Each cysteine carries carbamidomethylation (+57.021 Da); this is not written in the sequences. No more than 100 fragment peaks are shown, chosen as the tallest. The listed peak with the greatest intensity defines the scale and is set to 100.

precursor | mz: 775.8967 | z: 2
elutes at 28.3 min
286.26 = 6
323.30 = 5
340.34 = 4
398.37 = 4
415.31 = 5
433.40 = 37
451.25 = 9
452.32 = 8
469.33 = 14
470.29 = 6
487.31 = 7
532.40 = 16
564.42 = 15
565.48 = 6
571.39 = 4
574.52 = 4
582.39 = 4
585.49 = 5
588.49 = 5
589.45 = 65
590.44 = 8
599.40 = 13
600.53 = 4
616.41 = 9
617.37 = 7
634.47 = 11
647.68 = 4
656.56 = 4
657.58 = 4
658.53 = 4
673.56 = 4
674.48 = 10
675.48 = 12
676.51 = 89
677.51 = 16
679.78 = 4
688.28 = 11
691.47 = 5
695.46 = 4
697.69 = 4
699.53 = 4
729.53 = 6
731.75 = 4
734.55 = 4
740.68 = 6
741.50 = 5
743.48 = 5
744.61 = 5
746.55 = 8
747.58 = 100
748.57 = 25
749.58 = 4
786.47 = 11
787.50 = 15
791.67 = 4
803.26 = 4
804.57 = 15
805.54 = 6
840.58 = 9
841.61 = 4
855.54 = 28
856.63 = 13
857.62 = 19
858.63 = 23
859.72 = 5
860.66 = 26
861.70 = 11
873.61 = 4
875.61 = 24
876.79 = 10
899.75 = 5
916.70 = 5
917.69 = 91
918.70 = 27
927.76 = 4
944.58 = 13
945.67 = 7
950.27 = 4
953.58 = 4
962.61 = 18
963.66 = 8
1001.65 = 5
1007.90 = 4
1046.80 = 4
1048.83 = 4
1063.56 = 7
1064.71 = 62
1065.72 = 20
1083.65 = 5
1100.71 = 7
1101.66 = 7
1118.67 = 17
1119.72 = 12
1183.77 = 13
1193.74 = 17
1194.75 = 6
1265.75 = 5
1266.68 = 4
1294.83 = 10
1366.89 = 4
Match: ANATEFGLASGVFTR(+10.01)
Match confidence: 99%
Molecular formula: C62[13C]6H105N15[15N]4O22
Monoisotopic mass: 1549.7764 Da
Matched intensity: 75%
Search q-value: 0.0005
Neutral mass: 1549.779 Da
Fragment assignments:
286.26 → y2
433.40 → y3
532.40 → y4
589.45 → y5
676.51 → y6
747.58 → y7
860.66 → y8
917.69 → y9
1064.71 → y10
1193.74 → y11
1294.83 → y12
487.31 → b5
634.47 → b6
691.47 → b7
804.57 → b8
875.61 → b9
962.61 → b10
1118.67 → b12
1265.75 → b13
1366.89 → b14
415.31 → y3-H2O
571.39 → y5-H2O
658.53 → y6-H2O
729.53 → y7-H2O
1046.80 → y10-H2O
340.34 → b4-H2O
469.33 → b5-H2O
616.41 → b6-H2O
786.47 → b8-H2O
787.50 → b8-NH3
857.62 → b9-H2O
858.63 → b9-NH3
944.58 → b10-H2O
1001.65 → b11-H2O
1100.71 → b12-H2O
1101.66 → b12-NH3
674.48 → b7-NH3 or y13-H2O++
590.44 → y5 13C
677.51 → y6 13C
748.57 → y7 13C
805.54 → b8 13C
859.72 → b9-NH3 13C
861.70 → y8 13C
876.79 → b9 13C
918.70 → y9 13C
963.66 → b10 13C
1065.72 → y10 13C
1119.72 → b12 13C
1194.75 → y11 13C
1266.68 → b13 13C

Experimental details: The sample was obtained from Mus musculus. Experimental condition: material: embryonic stem cells; silac mix: empty vector IP (light) vs Tet1 FLAG IP (heavy). The peptides come from proteins digested with trypsin. MS/MS on LTQ Orbitrap Velos, fragmentation by CID. Expect fragment mass errors of up to 0.5 m/z.